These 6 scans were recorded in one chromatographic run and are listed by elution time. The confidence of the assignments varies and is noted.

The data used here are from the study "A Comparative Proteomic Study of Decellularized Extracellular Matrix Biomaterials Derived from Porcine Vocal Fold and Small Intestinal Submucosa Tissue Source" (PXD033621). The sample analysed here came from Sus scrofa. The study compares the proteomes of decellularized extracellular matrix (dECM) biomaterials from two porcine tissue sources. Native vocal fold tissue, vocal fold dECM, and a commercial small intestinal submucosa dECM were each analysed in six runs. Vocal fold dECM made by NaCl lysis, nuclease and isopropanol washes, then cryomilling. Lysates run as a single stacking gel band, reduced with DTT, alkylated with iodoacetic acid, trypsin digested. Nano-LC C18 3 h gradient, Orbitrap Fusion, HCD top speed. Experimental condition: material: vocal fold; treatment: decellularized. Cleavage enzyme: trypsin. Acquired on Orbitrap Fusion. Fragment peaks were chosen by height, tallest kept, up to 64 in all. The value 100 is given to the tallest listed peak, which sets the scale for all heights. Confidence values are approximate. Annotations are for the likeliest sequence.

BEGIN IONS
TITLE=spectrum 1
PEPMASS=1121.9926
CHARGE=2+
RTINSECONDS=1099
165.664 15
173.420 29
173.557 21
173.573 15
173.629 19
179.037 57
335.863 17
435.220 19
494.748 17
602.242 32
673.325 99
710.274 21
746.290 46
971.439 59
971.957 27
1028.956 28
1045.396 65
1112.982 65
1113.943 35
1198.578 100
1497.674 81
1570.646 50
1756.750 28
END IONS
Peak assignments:
y7 673.325
y13 1198.578
y16 1497.674
y19 1756.750
y21++ 971.439
y22++ 1028.956
b6 602.242
b8 746.290
b11 1045.396
b17 1570.646
precursor-H2O++ 1112.982
Best hit: GEDGKDGSP(ox)GEP(ox)GANGLP(ox)GAAGER
ID confidence: 0.40

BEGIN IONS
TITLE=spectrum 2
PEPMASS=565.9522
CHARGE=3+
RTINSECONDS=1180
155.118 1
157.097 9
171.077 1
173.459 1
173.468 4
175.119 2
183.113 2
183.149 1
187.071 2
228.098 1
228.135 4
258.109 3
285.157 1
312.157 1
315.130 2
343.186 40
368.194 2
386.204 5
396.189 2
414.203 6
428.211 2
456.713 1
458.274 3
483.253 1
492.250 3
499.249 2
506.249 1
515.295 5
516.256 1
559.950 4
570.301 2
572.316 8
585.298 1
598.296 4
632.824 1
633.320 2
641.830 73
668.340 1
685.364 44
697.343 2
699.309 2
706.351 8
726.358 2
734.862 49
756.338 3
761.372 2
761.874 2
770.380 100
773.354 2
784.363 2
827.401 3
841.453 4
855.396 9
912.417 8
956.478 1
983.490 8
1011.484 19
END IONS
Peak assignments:
y1 175.119
y4 458.274
y5 515.295
y6 572.316
y7 685.364
y7++ 343.186
y9 841.453
y10 956.478
y13++ 641.830
y14++ 706.351
y15++ 734.862
y16++ 770.380
b2 157.097
b3 228.135
b4 285.157
b5 414.203
b9 855.396
b10 912.417
b10++ 456.713
b11 1011.484
b11++ 506.249
b17++ 761.372
y7-NH3 668.340
y13-H2O++ 632.824
y13-NH3++ 633.320
y14-H2O++ 697.343
y16-NH3++ 761.874
b5-H2O 396.189
a5 386.204
a9 827.401
a11 983.490
precursor-H2O+++ 559.950
internal P(ox)G 171.077
internal GE 187.071
internal P(ox)GG 228.098
internal AGE 258.109
internal P(ox)GRDGV 598.296
Best hit: GVAGEP(ox)GRDGVP(ox)GGP(ox)GLR
ID confidence: 0.75

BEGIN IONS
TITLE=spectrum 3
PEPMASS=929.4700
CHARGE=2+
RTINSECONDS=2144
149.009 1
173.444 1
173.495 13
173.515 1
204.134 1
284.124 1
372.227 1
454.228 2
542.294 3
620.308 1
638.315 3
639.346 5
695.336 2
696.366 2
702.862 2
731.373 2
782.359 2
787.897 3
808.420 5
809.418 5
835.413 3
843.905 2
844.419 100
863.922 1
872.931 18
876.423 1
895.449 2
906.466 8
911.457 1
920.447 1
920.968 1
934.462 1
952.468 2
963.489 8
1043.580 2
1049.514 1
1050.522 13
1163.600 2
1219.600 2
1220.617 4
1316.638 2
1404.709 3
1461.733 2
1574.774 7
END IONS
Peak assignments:
y2 204.134
y4 372.227
y6 542.294
y7 639.346
y8 696.366
y9 809.418
y10 906.466
y11 963.489
y12 1050.522
y13 1163.600
y14 1220.617
y16 1404.709
y16++ 702.862
y17 1461.733
y17++ 731.373
y18 1574.774
y18++ 787.897
y19++ 844.419
y20++ 872.931
b5 454.228
b7 638.315
b8 695.336
b9 808.420
b10 895.449
b11 952.468
b12 1049.514
b14 1219.600
b15 1316.638
y19-H2O++ 835.413
y20-H2O++ 863.922
b7-H2O 620.308
b11-H2O 934.462
precursor-NH3++ 920.968
internal GP(ox)P(ox) 284.124
Best hit: IGP(ox)P(ox)GPSGISGPP(ox)GPP(ox)GPAGK
ID confidence: 0.75

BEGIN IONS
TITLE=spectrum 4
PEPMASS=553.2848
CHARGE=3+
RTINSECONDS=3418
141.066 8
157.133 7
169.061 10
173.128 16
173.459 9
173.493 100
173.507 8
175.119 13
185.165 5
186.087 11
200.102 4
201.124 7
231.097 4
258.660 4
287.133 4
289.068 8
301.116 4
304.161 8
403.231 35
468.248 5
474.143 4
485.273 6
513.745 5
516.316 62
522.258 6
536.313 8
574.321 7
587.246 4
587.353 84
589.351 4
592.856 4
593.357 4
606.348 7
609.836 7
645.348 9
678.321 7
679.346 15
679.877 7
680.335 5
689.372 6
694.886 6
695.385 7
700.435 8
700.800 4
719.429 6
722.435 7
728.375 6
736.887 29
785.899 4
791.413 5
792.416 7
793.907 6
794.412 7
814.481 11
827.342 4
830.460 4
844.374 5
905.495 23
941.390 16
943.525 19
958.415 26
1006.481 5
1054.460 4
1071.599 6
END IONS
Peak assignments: no ion series assigned
Best hit: no confident match

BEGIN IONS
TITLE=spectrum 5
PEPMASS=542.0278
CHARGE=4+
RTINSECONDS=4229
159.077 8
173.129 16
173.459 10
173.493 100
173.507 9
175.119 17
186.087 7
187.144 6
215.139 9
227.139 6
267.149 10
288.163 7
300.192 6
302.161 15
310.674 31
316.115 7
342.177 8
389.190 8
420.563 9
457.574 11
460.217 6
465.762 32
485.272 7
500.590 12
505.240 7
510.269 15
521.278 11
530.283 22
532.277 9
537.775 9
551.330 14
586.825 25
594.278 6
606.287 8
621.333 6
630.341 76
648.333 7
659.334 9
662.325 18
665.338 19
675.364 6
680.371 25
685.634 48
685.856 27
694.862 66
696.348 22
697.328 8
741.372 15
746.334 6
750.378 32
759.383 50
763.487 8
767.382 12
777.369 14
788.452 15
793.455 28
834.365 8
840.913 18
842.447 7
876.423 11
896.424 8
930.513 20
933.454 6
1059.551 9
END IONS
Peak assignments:
y1 175.119
y4 551.330
y5 680.371
y6 793.455
y7 930.513
y7++ 465.762
y8 1059.551
y8++ 530.283
y9++ 586.825
y10++ 630.341
y10+++ 420.563
y11++ 694.862
y12++ 759.383
y13++ 840.913
y15++ 933.454
b2 300.192
b4 485.272
b5 648.333
b6++ 389.190
y8-H2O++ 521.278
y10-H2O++ 621.333
y11-H2O++ 685.856
y12-H2O++ 750.378
precursor-NH3++++ 537.775
internal NA 186.087
Best hit: LK(cm)NAYEESLEHLETFKR
ID confidence: 0.75

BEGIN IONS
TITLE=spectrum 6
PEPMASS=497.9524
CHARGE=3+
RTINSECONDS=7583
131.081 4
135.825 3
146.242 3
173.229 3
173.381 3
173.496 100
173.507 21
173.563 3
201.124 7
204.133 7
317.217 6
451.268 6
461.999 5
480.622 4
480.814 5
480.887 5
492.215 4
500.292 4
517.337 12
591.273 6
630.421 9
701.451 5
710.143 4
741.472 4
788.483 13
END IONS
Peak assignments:
y2 204.133
y3 317.217
y5 517.337
y6 630.421
y7 701.451
y8 788.483
b5 492.215
b6 591.273
Best hit: AGDTFVLSAISILGK
ID confidence: 0.99
Bond coverage: 8 of 14; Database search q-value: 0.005; Residues the ladder does not order: A1-F5, S11-I12, G14-K15